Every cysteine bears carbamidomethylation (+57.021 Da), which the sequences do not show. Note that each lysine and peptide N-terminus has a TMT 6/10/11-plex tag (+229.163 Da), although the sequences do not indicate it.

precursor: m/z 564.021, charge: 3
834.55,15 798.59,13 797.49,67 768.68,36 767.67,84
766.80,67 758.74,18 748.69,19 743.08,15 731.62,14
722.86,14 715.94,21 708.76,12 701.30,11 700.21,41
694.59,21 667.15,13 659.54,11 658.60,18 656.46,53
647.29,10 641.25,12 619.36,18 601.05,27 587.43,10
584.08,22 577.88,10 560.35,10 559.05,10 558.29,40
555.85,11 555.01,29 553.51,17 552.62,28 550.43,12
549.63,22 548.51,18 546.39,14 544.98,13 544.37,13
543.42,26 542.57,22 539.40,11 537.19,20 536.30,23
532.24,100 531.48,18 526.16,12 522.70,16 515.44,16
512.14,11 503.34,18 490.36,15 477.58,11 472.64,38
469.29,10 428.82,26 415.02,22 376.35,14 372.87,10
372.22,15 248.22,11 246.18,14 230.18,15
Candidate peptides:
  KVGISQENK, 0.99
Modified residues: only the fixed ones
Formula: C66[13C]12H135N16[15N]3O21
Explained intensity: 18%
Backbone bonds with an ion: 6 of 8
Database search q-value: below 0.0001
Protein match: PSME3-interacting protein (PSME3IP1, Q9GZU8)
Position in protein: 121-129
Measured neutral mass: 1689.041 Da
Order taken from the database: V2-I4
Annotated peaks: {"376.35": "y1", "428.82": "b4²⁺", "472.64": "b5²⁺", "490.36": "y2", "536.30": "b6²⁺", "552.62": "y8²⁺", "558.29": "prec-H2O³⁺", "587.43": "b1", "601.05": "b7²⁺", "619.36": "y3", "834.55": "y5"}

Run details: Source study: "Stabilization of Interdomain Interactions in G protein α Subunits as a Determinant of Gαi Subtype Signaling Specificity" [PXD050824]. The sample was taken from Homo sapiens. Digestion was done with trypsin. These are CID spectra acquired on Orbitrap Fusion. MS2 resolution: low (0.5 m/z tolerance).